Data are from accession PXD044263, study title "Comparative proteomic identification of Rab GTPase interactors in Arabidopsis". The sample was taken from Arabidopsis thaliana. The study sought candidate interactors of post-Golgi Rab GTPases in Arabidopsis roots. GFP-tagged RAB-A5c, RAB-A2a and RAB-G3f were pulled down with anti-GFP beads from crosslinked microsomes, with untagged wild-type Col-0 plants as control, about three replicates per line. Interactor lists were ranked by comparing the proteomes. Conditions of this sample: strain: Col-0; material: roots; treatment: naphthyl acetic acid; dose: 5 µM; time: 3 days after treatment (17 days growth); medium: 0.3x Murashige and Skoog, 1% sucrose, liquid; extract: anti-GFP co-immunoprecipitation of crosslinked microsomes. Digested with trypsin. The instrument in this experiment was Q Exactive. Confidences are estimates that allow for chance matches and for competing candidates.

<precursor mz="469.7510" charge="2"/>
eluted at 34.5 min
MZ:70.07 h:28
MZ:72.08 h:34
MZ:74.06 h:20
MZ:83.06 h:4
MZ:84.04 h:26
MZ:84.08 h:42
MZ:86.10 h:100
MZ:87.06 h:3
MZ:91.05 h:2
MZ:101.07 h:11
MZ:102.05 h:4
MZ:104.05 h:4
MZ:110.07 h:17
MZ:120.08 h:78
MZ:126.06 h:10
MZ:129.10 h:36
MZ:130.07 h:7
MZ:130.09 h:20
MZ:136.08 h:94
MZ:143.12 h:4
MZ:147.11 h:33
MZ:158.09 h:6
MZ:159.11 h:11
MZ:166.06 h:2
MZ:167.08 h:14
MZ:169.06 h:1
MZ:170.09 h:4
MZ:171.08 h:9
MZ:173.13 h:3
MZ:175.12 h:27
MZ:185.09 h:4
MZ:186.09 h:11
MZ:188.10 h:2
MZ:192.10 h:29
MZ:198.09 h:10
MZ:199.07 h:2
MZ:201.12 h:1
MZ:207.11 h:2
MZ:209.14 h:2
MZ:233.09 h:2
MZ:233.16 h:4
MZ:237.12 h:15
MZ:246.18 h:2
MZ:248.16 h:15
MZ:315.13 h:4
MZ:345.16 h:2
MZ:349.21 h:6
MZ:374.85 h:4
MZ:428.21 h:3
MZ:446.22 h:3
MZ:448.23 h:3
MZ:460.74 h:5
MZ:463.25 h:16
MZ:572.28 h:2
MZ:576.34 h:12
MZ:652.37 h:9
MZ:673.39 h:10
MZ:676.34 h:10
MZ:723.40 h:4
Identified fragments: y1 at 147.11; y2 at 248.16; y3 at 349.21; y4 at 463.25; y5 at 576.34; y6 at 723.40; y1-H2O at 129.10; y1-NH3 at 130.09; y4-NH3 at 446.22; b2-H2O at 198.09; b2-NH3 at 199.07; b3-H2O at 345.16; b5-H2O at 572.28; a1 at 101.07; a2 at 188.10; parent-H2O²⁺ at 460.74; immonium T at 74.06; immonium Q-NH3 at 84.04; immonium K-NH3 at 84.08; immonium L/I at 86.10; immonium N at 87.06; immonium F at 120.08
Best match: QSFLNTTK
Assignment confidence: 99%
Mods: none | Calculated mass: 937.4869 Da | Precursor error: +0.6 ppm | Intensity explained: 53% | From protein: Ras-related protein RABH1b (RABH1B, O80501) | Residues: 95-102 | Protein's organism: Arabidopsis thaliana | Measured neutral mass: 937.487 Da | Order not shown by the fragments: Q1-S2